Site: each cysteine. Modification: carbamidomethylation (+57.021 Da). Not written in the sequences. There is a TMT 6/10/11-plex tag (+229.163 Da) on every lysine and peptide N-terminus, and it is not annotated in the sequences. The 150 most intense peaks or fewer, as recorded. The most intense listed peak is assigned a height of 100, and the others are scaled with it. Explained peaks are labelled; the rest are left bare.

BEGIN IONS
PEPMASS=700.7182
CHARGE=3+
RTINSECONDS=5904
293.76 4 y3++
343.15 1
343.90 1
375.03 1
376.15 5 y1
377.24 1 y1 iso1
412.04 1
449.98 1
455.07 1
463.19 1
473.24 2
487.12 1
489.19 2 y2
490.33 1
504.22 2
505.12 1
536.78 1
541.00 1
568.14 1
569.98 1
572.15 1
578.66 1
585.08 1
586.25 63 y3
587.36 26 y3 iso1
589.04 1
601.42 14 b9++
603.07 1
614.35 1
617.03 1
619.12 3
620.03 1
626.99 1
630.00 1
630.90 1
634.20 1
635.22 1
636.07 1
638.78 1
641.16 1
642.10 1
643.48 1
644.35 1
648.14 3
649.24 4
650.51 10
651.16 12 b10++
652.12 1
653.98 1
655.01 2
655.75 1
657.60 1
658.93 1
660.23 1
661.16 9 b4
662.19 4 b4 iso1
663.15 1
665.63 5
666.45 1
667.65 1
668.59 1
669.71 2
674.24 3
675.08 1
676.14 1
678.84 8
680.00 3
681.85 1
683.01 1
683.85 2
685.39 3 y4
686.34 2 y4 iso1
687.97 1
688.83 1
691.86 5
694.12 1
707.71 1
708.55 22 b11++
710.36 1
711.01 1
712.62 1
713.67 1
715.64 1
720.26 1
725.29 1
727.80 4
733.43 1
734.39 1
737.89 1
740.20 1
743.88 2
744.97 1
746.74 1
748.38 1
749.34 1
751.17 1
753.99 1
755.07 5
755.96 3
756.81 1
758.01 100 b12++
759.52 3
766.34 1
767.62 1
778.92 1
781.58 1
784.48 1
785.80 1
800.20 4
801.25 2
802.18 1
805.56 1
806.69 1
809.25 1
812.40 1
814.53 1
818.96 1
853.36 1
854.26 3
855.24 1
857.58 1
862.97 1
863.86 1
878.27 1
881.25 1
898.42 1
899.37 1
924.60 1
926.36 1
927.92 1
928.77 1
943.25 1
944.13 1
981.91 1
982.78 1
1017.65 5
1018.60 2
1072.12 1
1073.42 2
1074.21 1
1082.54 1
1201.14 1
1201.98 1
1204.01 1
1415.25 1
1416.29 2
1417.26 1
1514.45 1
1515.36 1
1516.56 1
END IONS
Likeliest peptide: GTCIPNAEEVDVPIK
How sure: high, 99%
Modifications: only the fixed ones
Precursor error: -0.5 ppm
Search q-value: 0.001
Precursor neutral mass: 2099.133 Da
Order taken from the database: G1-I4, P5-E9

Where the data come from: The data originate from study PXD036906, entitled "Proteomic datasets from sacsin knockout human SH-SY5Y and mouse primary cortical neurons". The sample was prepared from Mus musculus. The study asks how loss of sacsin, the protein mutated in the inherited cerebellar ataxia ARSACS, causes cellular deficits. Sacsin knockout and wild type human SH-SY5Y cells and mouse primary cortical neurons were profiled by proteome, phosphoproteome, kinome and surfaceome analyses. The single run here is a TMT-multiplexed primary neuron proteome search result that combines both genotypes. Digestion enzyme: trypsin. Fragmented using CID. Fragments were measured at unit resolution, so match them within 0.5 m/z.